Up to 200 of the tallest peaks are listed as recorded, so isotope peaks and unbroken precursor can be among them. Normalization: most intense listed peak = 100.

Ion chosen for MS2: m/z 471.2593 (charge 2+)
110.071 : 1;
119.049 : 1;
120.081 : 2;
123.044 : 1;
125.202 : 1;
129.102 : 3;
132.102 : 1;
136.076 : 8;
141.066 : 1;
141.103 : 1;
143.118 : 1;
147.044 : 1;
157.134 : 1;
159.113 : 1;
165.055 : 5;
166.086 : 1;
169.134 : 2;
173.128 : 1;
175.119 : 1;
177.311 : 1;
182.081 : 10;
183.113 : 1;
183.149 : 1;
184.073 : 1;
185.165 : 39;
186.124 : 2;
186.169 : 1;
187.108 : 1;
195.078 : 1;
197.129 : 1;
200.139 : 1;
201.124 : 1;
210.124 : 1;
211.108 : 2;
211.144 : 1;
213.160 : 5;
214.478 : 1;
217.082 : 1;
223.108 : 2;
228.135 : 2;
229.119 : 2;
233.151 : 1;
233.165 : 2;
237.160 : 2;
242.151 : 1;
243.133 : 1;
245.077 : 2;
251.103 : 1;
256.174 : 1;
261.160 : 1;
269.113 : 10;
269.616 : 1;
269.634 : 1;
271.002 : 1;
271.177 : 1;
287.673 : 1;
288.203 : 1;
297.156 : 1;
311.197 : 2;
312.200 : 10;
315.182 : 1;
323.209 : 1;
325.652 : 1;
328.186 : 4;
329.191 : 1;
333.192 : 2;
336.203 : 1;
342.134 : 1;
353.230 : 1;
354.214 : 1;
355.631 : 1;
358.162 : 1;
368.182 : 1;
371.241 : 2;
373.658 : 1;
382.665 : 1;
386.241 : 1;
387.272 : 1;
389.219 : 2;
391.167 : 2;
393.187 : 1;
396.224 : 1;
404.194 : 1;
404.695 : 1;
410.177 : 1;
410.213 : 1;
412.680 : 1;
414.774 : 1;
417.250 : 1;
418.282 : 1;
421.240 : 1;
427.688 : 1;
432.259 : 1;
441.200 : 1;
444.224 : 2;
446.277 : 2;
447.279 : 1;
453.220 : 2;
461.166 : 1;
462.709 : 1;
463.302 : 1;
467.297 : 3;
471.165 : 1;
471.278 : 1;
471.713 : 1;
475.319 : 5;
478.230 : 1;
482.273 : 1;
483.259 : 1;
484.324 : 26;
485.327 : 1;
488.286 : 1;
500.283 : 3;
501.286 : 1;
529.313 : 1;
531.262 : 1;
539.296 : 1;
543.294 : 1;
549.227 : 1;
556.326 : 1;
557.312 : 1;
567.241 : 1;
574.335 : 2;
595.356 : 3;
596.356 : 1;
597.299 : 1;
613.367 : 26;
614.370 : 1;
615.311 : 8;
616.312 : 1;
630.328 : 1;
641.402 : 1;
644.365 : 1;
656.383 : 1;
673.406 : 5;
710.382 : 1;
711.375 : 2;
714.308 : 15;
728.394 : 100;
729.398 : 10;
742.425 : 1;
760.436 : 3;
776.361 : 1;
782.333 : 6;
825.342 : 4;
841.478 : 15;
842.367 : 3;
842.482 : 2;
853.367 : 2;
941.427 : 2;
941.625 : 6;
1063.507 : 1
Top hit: GKFIQVSY [0.90]
PTMs: none; Mass error: +2.4 ppm; Explained intensity: 12%; Cleavages seen: 6 of 7; Taxon: Homo sapiens; Neutral mass: 940.504 Da
Assigned peaks:
  182.081 y1 +Y
  269.113 y2 +S
  368.182 y3 +V
  186.124 b2 +GK
  333.192 b3 +F
  446.277 b4 +I
  574.335 b5 +Q
  287.673 b5++
  673.406 b6 +V
  760.436 b7 +S
  251.103 y2-H2O
  478.230 y4-H2O
  315.182 b3-H2O
  556.326 b5-H2O
  557.312 b5-NH3
  656.383 b6-NH3
  742.425 b7-H2O
  418.282 a4
  120.081 F immonium
  136.076 Y immonium
  447.279 b4 13C

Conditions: The material is from Homo sapiens. Sample conditions: material: primary tumor tissue (colon); clinical group: colorectal adenocarcinoma; extract: HLA class I peptides (W6/32 immunoprecipitation). Which protease was used? None; the peptides were measured undigested. The peptides were measured on Orbitrap Ascend.